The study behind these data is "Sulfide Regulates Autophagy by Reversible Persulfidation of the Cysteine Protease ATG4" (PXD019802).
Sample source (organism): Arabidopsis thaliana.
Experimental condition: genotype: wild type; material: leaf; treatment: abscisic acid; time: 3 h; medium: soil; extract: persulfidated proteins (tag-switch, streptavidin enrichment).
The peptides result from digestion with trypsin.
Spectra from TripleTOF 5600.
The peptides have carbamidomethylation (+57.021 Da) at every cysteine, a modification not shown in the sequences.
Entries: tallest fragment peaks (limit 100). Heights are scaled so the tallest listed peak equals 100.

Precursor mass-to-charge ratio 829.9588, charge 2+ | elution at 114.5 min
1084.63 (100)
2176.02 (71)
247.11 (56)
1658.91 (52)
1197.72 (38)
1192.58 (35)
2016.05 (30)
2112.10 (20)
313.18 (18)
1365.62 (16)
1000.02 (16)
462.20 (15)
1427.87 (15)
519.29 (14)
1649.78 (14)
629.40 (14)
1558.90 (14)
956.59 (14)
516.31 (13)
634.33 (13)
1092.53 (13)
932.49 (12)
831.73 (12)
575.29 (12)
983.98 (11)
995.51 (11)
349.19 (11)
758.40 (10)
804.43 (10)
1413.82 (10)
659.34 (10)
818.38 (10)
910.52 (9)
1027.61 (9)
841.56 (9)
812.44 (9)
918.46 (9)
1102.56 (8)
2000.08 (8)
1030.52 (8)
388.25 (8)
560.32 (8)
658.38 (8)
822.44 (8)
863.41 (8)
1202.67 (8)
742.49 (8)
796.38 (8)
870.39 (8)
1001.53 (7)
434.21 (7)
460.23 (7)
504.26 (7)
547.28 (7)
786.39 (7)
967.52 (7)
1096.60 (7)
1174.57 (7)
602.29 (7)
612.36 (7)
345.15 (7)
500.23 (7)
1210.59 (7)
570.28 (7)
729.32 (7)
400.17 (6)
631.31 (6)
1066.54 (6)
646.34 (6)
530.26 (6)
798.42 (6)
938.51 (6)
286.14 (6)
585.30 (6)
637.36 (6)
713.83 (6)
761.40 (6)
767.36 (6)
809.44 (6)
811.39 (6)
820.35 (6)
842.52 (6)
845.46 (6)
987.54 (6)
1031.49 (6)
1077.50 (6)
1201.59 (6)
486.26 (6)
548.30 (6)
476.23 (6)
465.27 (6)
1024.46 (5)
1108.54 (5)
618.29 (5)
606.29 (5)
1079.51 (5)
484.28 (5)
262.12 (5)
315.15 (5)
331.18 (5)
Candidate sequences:
1. AEGGFLGADVILQQLK (0.99)
Chemical formula: C75H123N19O23; Mass error: -0.5 ppm; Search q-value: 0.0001
Fragment assignments:
286.14  ADV internal
434.21  a5+
462.20  b5+
516.31  y4+
575.29  b6+
629.40  y5+
742.49  y6+
841.56  y7+
956.59  y8+
1027.61  y9+
1030.52  b11+
1084.63  y10+
1197.72  y11+
1658.91  prec+